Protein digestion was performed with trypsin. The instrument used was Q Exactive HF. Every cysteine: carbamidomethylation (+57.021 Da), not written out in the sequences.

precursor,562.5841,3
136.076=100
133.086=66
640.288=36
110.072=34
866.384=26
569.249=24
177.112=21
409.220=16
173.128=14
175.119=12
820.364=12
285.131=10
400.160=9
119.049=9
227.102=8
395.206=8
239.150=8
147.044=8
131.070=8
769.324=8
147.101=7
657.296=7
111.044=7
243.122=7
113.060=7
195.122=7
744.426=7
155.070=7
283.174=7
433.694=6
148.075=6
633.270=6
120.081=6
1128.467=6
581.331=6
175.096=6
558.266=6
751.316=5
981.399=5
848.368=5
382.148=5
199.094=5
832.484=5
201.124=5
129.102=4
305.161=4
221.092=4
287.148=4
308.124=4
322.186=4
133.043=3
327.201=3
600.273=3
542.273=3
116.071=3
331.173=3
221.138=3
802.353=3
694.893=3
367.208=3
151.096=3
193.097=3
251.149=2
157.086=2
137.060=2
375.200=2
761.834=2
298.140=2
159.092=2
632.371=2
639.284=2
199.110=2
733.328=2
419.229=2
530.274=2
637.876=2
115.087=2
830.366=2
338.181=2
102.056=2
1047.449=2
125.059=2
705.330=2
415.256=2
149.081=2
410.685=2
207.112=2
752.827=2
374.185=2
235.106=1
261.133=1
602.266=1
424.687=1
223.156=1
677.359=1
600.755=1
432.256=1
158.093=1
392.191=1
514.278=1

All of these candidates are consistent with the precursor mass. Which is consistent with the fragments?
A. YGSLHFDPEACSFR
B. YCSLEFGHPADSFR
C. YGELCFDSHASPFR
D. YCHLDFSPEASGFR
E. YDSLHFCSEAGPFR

The answer is A, YGSLHFDPEACSFR. b and y ion matches: 20 for A, 5 for B, 5 for C, 3 for D and 3 for E.

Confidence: confident, 99%
Ions assigned:
102.06: E immonium
110.07: H immonium
120.08: F immonium
133.04: C(cam) immonium
136.08: Y immonium
158.09: y1-NH3
173.13: internal SL-CO
175.12: y1
193.10: a2
201.12: internal SL
207.11: internal SF-CO
221.09: b2
223.16: internal LH-CO
227.10: internal PE
235.11: internal SF
251.15: internal LH
285.13: y4²⁺
298.14: internal PEA
305.16: y2-NH3
308.12: b3
322.19: y2
338.18: internal SLH
392.19: y3-NH3
395.21: internal GSLH
400.16: internal HFD
409.22: y3
410.69: b7²⁺
424.69: y7-H2O²⁺
433.69: y7²⁺
530.27: a5
558.27: b5
569.25: y4
633.27: y10²⁺
640.29: y5
705.33: b6
733.33: y12²⁺
751.32: y6-H2O
752.83: y13-H2O²⁺
761.83: y13²⁺
769.32: y6
802.35: b7-H2O
820.36: b7
848.37: y7-H2O
866.38: y7
981.40: y8
1128.47: y9